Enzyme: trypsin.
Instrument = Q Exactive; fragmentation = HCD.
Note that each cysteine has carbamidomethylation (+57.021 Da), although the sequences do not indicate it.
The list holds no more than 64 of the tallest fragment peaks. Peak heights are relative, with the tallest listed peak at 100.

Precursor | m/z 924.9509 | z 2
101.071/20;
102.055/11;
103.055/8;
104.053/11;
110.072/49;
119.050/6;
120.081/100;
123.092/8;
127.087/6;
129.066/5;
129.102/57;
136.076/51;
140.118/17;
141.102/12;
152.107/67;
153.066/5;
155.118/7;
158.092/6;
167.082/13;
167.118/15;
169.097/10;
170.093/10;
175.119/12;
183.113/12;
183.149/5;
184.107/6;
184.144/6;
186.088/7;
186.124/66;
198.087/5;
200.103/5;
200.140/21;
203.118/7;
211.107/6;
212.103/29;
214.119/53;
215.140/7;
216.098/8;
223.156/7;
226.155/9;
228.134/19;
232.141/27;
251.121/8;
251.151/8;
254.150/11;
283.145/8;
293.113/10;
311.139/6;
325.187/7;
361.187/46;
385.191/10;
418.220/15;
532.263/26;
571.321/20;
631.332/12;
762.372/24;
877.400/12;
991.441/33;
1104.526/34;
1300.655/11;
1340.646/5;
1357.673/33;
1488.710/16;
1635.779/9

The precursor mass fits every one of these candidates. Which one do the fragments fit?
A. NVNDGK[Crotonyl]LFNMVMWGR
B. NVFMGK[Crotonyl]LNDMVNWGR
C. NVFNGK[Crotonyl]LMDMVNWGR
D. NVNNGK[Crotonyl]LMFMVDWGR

(B)
The b and y ion matches total 6 for A, 15 for B, 11 for C and 5 for D.

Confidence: very strong
Ion assignments: 104.053: M immonium, 120.081: F immonium, 158.092: y(1)-NH3+, 175.119: y(1)+, 186.124: a(2)+, 200.140: internal LN-CO, 214.119: b(2)+, 226.155: internal GK[Crotonyl]-CO, 228.134: internal LN, 232.141: y(2)+, 254.150: internal GK[Crotonyl], 361.187: b(3)+, 385.191: internal MGK[Crotonyl], 418.220: y(3)+, 532.263: y(4)+, 631.332: y(5)+, 762.372: y(6)+, 877.400: y(7)+, 991.441: y(8)+, 1104.526: y(9)+, 1300.655: y(10)+, 1340.646: y(11)-NH3+, 1357.673: y(11)+, 1488.710: y(12)+, 1635.779: y(13)+